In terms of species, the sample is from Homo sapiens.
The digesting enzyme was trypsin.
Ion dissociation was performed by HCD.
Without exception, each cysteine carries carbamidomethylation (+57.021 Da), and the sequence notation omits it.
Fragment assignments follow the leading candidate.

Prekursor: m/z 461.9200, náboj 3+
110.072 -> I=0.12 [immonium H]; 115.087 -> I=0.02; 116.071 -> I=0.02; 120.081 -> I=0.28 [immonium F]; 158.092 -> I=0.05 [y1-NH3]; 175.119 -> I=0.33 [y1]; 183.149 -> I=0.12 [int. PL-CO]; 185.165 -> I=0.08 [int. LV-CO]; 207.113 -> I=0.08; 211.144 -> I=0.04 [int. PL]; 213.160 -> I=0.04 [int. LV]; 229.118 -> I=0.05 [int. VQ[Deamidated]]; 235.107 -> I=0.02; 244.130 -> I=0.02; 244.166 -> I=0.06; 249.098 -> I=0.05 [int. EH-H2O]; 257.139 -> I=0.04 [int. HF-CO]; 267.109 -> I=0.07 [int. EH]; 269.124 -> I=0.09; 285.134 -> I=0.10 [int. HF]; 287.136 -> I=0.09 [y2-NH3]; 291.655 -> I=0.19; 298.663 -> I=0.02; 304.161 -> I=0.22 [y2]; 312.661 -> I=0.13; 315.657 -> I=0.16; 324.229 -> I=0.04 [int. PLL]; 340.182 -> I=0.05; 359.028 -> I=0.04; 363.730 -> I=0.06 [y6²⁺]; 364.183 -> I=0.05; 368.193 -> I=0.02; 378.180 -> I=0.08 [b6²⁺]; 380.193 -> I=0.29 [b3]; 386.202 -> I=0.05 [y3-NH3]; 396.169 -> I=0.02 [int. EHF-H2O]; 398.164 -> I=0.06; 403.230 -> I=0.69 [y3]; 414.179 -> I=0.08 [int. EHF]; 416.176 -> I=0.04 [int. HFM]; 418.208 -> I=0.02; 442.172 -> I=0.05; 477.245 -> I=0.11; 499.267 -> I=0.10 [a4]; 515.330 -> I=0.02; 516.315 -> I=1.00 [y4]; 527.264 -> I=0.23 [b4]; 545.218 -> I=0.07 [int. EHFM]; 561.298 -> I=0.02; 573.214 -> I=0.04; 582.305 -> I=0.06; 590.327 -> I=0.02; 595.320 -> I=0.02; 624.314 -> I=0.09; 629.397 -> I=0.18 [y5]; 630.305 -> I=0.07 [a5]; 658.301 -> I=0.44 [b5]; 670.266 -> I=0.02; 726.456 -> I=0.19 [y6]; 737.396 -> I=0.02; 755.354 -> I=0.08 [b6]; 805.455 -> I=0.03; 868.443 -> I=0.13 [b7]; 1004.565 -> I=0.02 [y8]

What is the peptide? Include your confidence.
IEHFMPLLVQ[Deamidated]R (confidence 99%)

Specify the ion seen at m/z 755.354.
m/z 755.354 is identified as b6, representing the first 6 residues (IEHFMP), charge 1+.

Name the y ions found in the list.
y1, y2, y3, y4, y5, y6 and y8.

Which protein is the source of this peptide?
AP-1 complex subunit mu-2 (AP1M2, Q9Y6Q5), residues 30 to 40.